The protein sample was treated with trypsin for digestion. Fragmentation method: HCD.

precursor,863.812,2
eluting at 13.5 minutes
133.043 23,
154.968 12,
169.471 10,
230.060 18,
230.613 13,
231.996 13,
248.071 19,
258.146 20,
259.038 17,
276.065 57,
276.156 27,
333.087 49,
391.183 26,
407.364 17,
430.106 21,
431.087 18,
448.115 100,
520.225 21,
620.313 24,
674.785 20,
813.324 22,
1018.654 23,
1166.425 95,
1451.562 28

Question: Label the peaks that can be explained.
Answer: 133.043 (a1), 248.071 (a2), 258.146 (y2-H2O), 276.065 (b2), 276.156 (y2), 333.087 (b3), 391.183 (y3), 430.106 (b4-H2O), 448.115 (b4), 520.225 (y4), 1166.425 (y9), 1451.562 (y12)

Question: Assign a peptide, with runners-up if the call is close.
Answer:
- C[Carbamidomethyl]DGDIDC[Carbamidomethyl]QNEEDEK	0.99

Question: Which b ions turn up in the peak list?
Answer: b2, b3 and b4.

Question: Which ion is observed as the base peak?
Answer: m/z 448.115 is b4: the first 4 residues (CDGD), charge 1+.

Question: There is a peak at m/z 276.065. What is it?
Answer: m/z 276.065, ion b2, the first 2 residues (CD), charge 1+.

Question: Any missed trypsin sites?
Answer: No missed sites.